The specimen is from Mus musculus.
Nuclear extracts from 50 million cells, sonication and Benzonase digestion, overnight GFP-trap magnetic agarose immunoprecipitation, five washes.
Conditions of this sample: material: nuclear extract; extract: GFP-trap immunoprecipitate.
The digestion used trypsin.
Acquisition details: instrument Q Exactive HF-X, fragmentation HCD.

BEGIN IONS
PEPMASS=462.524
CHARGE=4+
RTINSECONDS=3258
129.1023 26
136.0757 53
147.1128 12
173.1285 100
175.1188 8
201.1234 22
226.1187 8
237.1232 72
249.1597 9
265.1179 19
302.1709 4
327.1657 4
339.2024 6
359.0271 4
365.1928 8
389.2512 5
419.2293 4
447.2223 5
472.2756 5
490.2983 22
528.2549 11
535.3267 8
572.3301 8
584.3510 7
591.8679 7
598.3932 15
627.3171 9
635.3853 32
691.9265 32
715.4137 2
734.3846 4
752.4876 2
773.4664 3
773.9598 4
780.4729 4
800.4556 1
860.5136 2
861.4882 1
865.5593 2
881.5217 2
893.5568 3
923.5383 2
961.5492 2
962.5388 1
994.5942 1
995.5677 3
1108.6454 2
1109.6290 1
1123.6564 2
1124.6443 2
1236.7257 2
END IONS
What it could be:
- SLTYLSILRNPVTNKK (99%)
Mods: none | Calculated monoisotopic mass: 1846.0676 Da | Explained intensity: 74% | Cleavages seen: 10 of 15 | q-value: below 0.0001 | Neutral mass: 1846.067 Da
Peaks accounted for: 173.1285 is a2, 237.1232 is internal TY-CO, 136.0757 is imm(Y), 635.3853 is y11++, 691.9265 is y12++, 129.1023 is y1-H2O, 201.1234 is b2, 490.2983 is y4, 265.1179 is internal TY, 147.1128 is y1, 535.3267 is y9++, 591.8679 is y10++, 389.2512 is y3, 447.2223 is b4-H2O, 302.1709 is b3, 773.4664 is y13++, 800.4556 is y7